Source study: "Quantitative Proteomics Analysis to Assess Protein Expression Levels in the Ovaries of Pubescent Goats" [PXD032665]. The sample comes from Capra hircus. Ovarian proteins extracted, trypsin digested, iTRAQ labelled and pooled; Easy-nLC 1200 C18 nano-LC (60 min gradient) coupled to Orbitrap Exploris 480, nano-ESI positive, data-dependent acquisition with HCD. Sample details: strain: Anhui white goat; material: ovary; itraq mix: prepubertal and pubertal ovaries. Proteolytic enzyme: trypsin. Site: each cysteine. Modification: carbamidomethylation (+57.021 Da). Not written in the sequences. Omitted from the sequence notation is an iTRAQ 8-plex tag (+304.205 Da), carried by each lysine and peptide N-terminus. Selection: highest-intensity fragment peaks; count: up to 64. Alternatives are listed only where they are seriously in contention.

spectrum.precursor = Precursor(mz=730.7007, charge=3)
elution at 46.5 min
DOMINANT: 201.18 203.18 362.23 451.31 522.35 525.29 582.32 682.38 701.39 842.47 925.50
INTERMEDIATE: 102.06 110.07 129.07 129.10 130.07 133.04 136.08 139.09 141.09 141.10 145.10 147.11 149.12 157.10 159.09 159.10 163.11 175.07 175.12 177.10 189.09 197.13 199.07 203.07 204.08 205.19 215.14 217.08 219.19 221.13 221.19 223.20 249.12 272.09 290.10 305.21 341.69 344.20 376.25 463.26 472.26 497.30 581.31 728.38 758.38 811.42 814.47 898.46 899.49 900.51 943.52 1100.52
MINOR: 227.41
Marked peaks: y1 451.31, y2 522.35, y3 682.38, y3^2 341.69, y4 811.42, y5 898.46, y7 1100.52, b1 362.23, b2 525.29, b3 582.32, b5 842.47, b6 943.52, b6-H2O 925.50, a2 497.30, a5 814.47, int(SD-CO) 175.07, int(SE-CO) 189.09, int(SE-H2O) 199.07, int(SD) 203.07, int(SE) 217.08, int(SDS) 290.10, imm. E 102.06, imm. C(cam) 133.04, imm. Y 136.08
Sequence: GYGFITFSDSECAK
Confidence: near certain, 99%
Theoretical neutral mass: 2189.0924 Da; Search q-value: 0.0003; Neutral mass: 2189.080 Da